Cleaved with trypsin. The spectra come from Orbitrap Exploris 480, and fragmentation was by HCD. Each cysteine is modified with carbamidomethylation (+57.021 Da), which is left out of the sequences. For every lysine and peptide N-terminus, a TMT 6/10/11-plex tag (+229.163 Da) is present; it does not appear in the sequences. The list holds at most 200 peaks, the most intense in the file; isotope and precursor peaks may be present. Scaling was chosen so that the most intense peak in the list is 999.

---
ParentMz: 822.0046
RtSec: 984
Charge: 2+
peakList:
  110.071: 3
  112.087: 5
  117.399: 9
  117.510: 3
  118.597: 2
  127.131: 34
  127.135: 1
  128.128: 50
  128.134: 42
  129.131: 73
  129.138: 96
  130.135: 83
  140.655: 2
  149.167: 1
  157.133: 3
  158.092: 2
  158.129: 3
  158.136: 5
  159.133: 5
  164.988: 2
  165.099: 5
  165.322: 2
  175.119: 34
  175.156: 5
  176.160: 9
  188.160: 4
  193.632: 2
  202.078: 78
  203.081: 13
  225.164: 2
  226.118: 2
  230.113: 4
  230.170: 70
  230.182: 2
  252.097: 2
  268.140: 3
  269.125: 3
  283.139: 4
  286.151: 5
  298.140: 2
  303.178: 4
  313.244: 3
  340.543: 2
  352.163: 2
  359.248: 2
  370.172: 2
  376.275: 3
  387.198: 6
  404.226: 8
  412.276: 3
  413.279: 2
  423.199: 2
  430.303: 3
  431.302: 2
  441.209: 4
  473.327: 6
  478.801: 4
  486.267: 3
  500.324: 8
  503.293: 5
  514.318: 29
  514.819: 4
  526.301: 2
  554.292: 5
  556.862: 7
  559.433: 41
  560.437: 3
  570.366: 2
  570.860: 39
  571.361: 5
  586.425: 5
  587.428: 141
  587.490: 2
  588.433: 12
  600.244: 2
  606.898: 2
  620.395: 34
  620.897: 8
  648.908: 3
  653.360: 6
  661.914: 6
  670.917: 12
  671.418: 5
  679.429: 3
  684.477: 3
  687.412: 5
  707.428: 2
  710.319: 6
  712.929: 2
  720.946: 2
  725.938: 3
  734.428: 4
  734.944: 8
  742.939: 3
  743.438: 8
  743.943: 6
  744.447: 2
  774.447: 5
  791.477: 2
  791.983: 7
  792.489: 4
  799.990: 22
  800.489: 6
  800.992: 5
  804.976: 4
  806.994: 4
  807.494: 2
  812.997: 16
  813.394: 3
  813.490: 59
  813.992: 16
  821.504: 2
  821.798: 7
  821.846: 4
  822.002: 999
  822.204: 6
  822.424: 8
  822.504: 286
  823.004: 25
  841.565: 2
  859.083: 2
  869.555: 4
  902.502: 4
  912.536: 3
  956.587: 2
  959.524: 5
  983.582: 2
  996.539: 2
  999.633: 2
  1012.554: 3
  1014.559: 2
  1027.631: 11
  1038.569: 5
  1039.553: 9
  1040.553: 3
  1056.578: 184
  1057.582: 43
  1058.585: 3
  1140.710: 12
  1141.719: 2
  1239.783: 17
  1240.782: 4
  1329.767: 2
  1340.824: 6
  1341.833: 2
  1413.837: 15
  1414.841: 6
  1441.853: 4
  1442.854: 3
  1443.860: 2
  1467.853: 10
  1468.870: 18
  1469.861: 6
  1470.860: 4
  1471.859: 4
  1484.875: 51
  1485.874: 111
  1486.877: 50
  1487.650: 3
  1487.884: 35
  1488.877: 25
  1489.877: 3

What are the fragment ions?
mz,ion
175.119,y(1)
303.178,y(2)
404.226,y(3)
503.293,y(4)
687.412,y(6)
774.447,y(7)
902.502,y(8)
959.524,y(9)
1056.578,y(10)
587.428,b(1)
684.477,b(2)
869.555,b(4)
956.587,b(5)
478.801,b(5)++
1027.631,b(6)
514.318,b(6)++
1140.710,b(7)
570.860,b(7)++
1239.783,b(8)
620.395,b(8)++
1340.824,b(9)
670.917,b(9)++
1468.870,b(10)
734.944,b(10)++
158.092,y(1)-NH3
286.151,y(2)-NH3
387.198,y(3)-NH3
486.267,y(4)-NH3
1038.569,y(10)-H2O
1039.553,y(10)-NH3
661.914,b(9)-H2O++
725.938,b(10)-H2O++
559.433,a(1)
841.565,a(4)
999.633,a(6)
812.997,parent-H2O++
813.490,parent-NH3++
822.002,parent++
230.113,internal-TQ
283.139,internal-PGQ
370.172,internal-PGQS
441.209,internal-PGQSA
554.292,internal-PGQSAI
112.087,imm(R-NH3)
230.170,whole tag
127.131,reporter
127.135,reporter
128.128,reporter
128.134,reporter
129.131,reporter
129.138,reporter
130.135,reporter
514.819,b(6)++ iso1
560.437,a(1) iso1
571.361,b(7)++ iso1
588.433,b(1) iso1
620.897,b(8)++ iso1
671.418,b(9)++ iso1
813.992,parent-NH3++ iso1
822.504,parent++ iso1
823.004,parent++ iso2
1040.553,y(10)-NH3 iso1
1057.582,y(10) iso1
1058.585,y(10) iso2
1141.719,b(7) iso1
1240.782,b(8) iso1
1341.833,b(9) iso1
1469.861,b(10) iso1
1470.860,b(10) iso2
1471.859,b(10) iso3

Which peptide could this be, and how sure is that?
1) KPGQSAIVTQR [almost certain]

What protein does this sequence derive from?
Chorismate synthase (aroC, A0AAD1DVM8, Chryseobacterium indologenes), residues 48 to 58; the same sequence is also encoded elsewhere (other genes: 1).

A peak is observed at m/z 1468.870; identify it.
Peak m/z 1468.870 -> b(10): the first 10 residues (KPGQSAIVTQ), charge 1+.